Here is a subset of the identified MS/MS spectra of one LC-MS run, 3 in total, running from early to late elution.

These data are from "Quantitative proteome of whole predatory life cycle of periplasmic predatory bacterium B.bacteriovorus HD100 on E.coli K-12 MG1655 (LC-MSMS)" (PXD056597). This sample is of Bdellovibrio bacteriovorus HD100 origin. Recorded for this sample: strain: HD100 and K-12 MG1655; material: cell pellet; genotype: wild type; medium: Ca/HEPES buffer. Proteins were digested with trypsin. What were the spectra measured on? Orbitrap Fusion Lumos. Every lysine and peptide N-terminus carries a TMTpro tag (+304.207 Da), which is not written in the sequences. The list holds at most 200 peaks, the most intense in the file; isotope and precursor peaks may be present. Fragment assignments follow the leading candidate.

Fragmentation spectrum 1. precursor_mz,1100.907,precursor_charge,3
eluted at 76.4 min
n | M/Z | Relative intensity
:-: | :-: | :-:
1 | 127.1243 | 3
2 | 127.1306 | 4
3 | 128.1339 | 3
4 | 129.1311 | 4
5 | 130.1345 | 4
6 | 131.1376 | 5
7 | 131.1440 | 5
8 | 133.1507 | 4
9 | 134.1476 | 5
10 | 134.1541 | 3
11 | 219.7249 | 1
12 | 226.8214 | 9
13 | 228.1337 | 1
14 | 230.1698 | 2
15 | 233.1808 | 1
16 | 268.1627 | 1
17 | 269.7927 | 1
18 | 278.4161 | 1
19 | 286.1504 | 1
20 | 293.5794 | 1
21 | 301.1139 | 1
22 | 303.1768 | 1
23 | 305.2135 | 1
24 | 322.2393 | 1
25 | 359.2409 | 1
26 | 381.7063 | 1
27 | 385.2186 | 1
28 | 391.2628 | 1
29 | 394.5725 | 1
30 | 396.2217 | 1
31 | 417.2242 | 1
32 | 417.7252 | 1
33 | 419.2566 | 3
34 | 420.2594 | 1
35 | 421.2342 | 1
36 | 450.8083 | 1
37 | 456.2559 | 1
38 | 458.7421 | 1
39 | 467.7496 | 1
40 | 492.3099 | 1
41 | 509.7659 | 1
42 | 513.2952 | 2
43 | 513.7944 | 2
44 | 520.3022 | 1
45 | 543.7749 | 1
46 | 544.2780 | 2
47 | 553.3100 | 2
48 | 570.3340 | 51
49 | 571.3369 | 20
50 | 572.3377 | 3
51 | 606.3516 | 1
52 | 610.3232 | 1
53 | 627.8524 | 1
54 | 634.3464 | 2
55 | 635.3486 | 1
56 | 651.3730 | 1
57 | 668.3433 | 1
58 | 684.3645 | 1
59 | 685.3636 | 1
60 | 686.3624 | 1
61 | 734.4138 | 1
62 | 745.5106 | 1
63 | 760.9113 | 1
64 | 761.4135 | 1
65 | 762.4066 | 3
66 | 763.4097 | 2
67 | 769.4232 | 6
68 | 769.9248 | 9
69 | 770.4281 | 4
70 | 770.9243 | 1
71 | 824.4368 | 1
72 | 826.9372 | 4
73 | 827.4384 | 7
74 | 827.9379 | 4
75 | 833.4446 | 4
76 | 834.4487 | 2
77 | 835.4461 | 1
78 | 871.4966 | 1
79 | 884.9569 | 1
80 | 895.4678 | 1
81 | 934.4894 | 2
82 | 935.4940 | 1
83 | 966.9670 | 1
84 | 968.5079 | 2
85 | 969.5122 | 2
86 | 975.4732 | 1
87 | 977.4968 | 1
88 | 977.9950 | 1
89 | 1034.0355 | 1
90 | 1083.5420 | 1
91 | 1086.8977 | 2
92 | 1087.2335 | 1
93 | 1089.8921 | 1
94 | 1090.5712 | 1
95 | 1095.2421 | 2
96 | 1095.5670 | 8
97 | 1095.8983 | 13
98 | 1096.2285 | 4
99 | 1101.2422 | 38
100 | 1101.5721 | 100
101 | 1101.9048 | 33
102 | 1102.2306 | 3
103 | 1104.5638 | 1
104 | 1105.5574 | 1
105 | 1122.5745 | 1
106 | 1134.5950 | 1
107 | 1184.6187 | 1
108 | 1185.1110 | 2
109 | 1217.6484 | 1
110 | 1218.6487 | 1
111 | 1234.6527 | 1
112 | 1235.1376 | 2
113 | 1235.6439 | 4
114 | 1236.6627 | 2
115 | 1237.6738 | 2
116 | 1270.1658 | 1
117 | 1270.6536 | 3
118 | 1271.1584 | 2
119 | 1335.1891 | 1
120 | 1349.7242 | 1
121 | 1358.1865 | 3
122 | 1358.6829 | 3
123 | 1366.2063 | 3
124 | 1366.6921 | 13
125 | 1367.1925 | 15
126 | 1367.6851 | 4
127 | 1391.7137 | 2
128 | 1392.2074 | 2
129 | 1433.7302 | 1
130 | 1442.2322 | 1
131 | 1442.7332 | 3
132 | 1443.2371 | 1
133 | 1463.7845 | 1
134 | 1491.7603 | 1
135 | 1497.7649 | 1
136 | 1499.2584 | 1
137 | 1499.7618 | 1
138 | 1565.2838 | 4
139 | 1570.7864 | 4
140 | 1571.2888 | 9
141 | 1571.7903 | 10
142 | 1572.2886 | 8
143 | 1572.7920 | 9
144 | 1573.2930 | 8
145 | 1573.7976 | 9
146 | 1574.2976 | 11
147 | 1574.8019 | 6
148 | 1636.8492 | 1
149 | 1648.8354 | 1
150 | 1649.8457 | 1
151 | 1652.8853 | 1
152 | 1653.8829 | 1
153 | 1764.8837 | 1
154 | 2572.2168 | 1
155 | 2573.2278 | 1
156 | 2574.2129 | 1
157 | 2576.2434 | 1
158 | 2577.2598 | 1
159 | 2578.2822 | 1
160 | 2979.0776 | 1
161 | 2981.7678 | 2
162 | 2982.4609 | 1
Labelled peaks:
127.1243,reporter
127.1306,reporter
128.1339,reporter
129.1311,reporter
130.1345,reporter
131.1376,reporter
131.1440,reporter
133.1507,reporter
134.1476,reporter
134.1541,reporter
228.1337,internal LN
268.1627,internal PAV
286.1504,y2-17
301.1139,internal NAD
303.1768,y2
305.2135,whole tag
385.2186,y3-17
391.2628,a1
396.2217,internal PAVQ
419.2566,b1
420.2594,b1 isotope
421.2342,y7^2+
456.2559,y4-17
492.3099,a2
513.2952,y9^2+
513.7944,y9^2+ isotope
520.3022,b2
553.3100,y5-17
570.3340,y5
571.3369,y5 isotope
572.3377,y5 2nd isotope
606.3516,a3
634.3464,b3
635.3486,b3 isotope
668.3433,y6-17
685.3636,y6
686.3624,y6 isotope
734.4138,a4
760.9113,y14-17^2+
761.4135,y14-17^2+ isotope
762.4066,b4
763.4097,b4 isotope
769.4232,y14^2+
769.9248,y14^2+ isotope
770.4281,y14^2+ 2nd isotope
770.9243,y14^2+ 3rd isotope
824.4368,y7-17
826.9372,y15^2+
827.4384,y15^2+ isotope
827.9379,y15^2+ 2nd isotope
833.4446,b5
834.4487,b5 isotope
835.4461,b5 2nd isotope
895.4678,y8-17
934.4894,b6
935.4940,b6 isotope
1095.2421,p-17^3+
1104.5638,b8-18
1105.5574,b8-18 isotope
1122.5745,b8
1217.6484,b9-18
1218.6487,b9-17
1234.6527,y23^2+
1235.6439,b9
1236.6627,y11-17
1237.6738,y11-17 isotope
1270.1658,y24^2+
1366.2063,b23^2+
1499.7618,b26^2+
1648.8354,b13
1649.8457,b13 isotope
1652.8853,y15
1653.8829,y15 isotope
Proposed sequence: NTNQATTSILNADDNAVVELARDPAVQR
Estimated probability: 0.99
PTMs: only the fixed ones
Calculated mass: 3299.7030 Da
Protein's organism: Bdellovibrio bacteriovorus
Order not shown by the fragments: T7-S8, L10-D13, N15-E19, L20-A21, P24-V26, Q27-R28

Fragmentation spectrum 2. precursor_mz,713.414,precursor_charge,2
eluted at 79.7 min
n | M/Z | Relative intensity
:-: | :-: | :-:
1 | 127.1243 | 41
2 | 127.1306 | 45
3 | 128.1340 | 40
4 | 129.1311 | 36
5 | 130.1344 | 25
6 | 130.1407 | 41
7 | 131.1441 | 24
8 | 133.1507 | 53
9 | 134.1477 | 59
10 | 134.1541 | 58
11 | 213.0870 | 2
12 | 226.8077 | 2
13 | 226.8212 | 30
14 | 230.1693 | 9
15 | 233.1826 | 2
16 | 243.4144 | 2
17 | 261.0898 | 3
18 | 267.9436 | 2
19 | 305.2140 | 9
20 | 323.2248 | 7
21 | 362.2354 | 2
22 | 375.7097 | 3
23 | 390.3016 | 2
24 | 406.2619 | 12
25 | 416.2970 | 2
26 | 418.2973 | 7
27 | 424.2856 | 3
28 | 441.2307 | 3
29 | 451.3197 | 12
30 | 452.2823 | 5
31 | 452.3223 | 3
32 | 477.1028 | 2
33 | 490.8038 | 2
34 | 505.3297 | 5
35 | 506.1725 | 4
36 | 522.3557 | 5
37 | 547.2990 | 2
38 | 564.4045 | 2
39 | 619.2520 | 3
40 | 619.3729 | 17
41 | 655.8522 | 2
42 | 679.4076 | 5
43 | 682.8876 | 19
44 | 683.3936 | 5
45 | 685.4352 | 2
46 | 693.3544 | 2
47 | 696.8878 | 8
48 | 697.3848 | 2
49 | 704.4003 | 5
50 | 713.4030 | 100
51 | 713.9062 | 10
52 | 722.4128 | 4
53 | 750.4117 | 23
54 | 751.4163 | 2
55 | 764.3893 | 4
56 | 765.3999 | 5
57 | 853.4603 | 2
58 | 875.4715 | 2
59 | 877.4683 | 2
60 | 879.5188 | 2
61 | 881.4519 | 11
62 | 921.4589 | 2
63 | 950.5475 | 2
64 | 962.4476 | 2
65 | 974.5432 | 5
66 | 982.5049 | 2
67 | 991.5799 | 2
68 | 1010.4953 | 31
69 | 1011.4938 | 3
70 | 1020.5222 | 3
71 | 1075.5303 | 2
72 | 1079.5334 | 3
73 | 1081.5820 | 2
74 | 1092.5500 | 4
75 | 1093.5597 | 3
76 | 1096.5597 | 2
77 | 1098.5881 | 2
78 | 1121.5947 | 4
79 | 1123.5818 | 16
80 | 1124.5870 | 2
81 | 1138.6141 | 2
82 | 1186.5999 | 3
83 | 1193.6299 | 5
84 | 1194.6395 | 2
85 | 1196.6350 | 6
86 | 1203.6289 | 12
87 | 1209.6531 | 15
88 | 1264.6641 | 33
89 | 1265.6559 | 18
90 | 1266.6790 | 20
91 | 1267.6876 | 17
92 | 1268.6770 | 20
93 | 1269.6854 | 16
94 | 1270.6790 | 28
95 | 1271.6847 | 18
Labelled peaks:
127.1243,reporter
127.1306,reporter
128.1340,reporter
129.1311,reporter
130.1344,reporter
130.1407,reporter
131.1441,reporter
133.1507,reporter
134.1477,reporter
134.1541,reporter
305.2140,whole tag
424.2856,a1
452.2823,b1
547.2990,y5
679.4076,b3
704.4003,p-18^2+
875.4715,y8
879.5188,b5
950.5475,b6
974.5432,y9
1081.5820,b7
1121.5947,b8-17
1138.6141,b8
Proposed sequence: FVQISAMGLR
Estimated probability: 0.90
PTMs: only the fixed ones
Calculated mass: 1424.8134 Da
Protein's organism: Bdellovibrio bacteriovorus
Order not shown by the fragments: I4-S5, L9-R10

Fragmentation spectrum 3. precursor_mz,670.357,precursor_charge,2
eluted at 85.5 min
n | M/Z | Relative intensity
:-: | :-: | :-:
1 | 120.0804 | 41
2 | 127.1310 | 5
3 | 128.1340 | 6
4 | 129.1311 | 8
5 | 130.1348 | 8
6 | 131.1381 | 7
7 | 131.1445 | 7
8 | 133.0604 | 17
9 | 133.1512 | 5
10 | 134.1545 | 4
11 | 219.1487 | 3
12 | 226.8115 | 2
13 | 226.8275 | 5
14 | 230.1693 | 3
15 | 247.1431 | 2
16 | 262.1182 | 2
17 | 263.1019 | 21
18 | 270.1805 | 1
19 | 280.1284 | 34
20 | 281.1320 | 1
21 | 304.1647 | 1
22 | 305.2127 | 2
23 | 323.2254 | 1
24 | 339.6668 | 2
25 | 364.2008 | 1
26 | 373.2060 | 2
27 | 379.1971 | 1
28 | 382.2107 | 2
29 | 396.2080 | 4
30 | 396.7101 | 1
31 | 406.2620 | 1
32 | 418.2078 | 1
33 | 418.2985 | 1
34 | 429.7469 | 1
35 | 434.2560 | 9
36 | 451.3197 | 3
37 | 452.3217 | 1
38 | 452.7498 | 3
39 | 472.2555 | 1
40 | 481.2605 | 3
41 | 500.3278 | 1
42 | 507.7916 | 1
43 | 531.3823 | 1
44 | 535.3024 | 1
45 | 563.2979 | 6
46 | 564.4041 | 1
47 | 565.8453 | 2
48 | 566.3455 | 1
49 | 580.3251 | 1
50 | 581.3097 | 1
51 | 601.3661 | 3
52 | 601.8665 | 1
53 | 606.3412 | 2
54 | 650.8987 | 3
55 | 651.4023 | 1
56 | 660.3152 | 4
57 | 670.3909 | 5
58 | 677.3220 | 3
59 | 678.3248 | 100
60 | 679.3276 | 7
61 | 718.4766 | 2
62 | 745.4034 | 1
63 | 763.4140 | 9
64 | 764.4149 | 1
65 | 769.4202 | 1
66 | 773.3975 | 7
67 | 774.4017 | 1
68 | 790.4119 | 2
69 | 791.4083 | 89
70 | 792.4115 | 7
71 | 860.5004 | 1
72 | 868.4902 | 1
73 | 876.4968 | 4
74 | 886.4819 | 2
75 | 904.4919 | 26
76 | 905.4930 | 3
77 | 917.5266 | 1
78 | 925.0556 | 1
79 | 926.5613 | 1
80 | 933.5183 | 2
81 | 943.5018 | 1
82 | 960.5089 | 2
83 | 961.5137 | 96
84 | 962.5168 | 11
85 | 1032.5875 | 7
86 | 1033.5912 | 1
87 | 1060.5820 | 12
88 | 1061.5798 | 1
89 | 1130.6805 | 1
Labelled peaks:
120.0804,F immonium
127.1310,reporter
128.1340,reporter
129.1311,reporter
130.1348,reporter
131.1381,reporter
131.1445,reporter
133.1512,reporter
134.1545,reporter
219.1487,internal VF-28
247.1431,internal VF
262.1182,y2-18
263.1019,y2-17
270.1805,internal LGV
280.1284,y2
281.1320,y2 isotope
304.1647,internal GVF
305.2127,whole tag
379.1971,y3
406.2620,a1
418.2078,y4-18
434.2560,b1
535.3024,a2
563.2979,b2
660.3152,b3-18
678.3248,b3
679.3276,b3 isotope
763.4140,a4
764.4149,a4 isotope
773.3975,b4-18
774.4017,b4-18 isotope
791.4083,b4
792.4115,b4 isotope
876.4968,a5
886.4819,b5-18
904.4919,b5
905.4930,b5 isotope
933.5183,a6
943.5018,b6-18
961.5137,b6
962.5168,b6 isotope
1032.5875,a7
1033.5912,a7 isotope
1060.5820,b7
1061.5798,b7 isotope
Proposed sequence: EEDILGVFN
Estimated probability: 0.99
PTMs: only the fixed ones
Calculated mass: 1338.6992 Da
Protein's organism: Bdellovibrio bacteriovorus
Order not shown by the fragments: F8-N9